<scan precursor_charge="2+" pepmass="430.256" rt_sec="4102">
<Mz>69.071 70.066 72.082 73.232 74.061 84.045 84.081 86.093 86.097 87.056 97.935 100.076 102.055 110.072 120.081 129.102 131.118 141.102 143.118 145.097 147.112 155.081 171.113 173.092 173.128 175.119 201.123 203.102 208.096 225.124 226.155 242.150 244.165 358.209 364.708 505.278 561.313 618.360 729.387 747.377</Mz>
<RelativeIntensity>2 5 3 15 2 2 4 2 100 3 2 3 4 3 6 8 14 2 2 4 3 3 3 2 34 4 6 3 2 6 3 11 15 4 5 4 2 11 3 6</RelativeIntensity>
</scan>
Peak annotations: immonium P (70.066), immonium Q-NH3 (84.045), immonium K-NH3 (84.081), immonium L/I (86.097), immonium N (87.056), immonium F (120.081), y1-H2O (129.102), y1 (147.112), b2-NH3 (225.124), y2-H2O (226.155), b2 (242.150), y2 (244.165), y3 (358.209), y4 (505.278), y5 (618.360), y6-NH3 (729.387)
Putative IDs:
- LQLFNPK	very high
PTMs: none
Chemical formula: C41H66N10O10
Theoretical neutral mass: 858.4963 Da
Explained intensity: 60%
From protein: Uncharacterized protein (NEMVEDRAFT_v1g245614, A7SJ78)
Protein's organism: Nematostella vectensis
Observed mass: 858.497 Da

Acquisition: The sample was taken from Nematostella vectensis. Proteolytic enzyme: trypsin. Mass spectrometer Q Exactive, fragmentation HCD.